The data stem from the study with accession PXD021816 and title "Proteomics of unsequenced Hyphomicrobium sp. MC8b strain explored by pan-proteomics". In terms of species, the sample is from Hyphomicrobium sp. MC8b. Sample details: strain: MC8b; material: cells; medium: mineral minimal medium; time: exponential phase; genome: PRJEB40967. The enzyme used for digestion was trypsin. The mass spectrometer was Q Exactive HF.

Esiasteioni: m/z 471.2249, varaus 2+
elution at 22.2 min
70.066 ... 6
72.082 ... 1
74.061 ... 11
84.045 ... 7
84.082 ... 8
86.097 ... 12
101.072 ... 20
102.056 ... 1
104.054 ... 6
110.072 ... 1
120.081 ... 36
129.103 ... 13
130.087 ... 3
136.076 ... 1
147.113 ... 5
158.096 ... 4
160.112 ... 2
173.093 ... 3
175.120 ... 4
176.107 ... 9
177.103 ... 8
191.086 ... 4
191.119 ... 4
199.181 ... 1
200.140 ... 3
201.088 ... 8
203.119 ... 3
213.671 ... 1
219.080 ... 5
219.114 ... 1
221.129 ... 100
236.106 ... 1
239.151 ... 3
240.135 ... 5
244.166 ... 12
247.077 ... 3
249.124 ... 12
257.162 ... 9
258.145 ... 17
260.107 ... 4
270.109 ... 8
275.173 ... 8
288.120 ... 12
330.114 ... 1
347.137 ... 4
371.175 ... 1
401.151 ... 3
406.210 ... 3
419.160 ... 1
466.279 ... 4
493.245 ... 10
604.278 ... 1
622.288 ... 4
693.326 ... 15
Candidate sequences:
1) TFAESMQK | 99%
Formula: C40H64N10O14S | Calculated monoisotopic mass: 940.4324 Da | Precursor error: +3.0 ppm | Share of listed intensity explained: 79% | Bond coverage: 6 of 7 | Protein match: Carbamoyl phosphate synthase large chain (carB, A0A1I7NWK3) | Position in protein: 390-397 | Neutral mass: 940.435 Da | Residues the ladder does not order: T1-F2
Annotated peaks:
y1 +K	147.113
y2 +Q	275.173
y3 +M	406.210
y4 +S	493.245
y5 +E	622.288
y6 +A	693.326
b2 +TF	249.124
y1-H2O	129.103
y1-NH3	130.087
y2-H2O	257.162
y2-NH3	258.145
y5-H2O	604.278
a1	74.061
a2	221.129
internal-AE-CO	173.093
internal-SM-CO	191.086
internal-FA-CO	191.119
internal-AE	201.088
internal-SM	219.080
internal-FA	219.114
internal-MQ	260.107
internal-AES-H2O	270.109
internal-AES	288.120
internal-SMQ	347.137
internal-AESM	419.160
E-H2O immonium	84.045
K-NH3 immonium	84.082
Q immonium	101.072
E immonium	102.056
M immonium	104.054
F immonium	120.081